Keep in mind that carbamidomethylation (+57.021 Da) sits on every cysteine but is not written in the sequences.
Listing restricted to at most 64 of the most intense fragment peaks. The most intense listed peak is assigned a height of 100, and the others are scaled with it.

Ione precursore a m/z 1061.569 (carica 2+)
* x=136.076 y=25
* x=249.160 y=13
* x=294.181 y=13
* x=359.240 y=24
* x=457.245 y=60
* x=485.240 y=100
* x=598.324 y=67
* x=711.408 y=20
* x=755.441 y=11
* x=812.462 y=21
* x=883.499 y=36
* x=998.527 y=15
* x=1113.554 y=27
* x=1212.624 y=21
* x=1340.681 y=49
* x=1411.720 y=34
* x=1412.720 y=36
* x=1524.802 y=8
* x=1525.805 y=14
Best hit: GTSALAPALDVTDLAGAIRFY
P(correct): 0.35
Other candidates: none of these [0.65]
Assignments:
* x=136.076 y=25 (imm Y)
* x=249.160 y=13 (unassigned)
* x=294.181 y=13 (unassigned)
* x=359.240 y=24 (unassigned)
* x=457.245 y=60 (unassigned)
* x=485.240 y=100 (unassigned)
* x=598.324 y=67 (b7)
* x=711.408 y=20 (unassigned)
* x=755.441 y=11 (unassigned)
* x=812.462 y=21 (unassigned)
* x=883.499 y=36 (unassigned)
* x=998.527 y=15 (unassigned)
* x=1113.554 y=27 (unassigned)
* x=1212.624 y=21 (b13)
* x=1340.681 y=49 (y12)
* x=1411.720 y=34 (unassigned)
* x=1412.720 y=36 (unassigned)
* x=1524.802 y=8 (b17)
* x=1525.805 y=14 (b17 isotope)

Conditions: Proteins were subjected to digestion with trypsin. Tandem mass spectra were obtained on Q Exactive HF.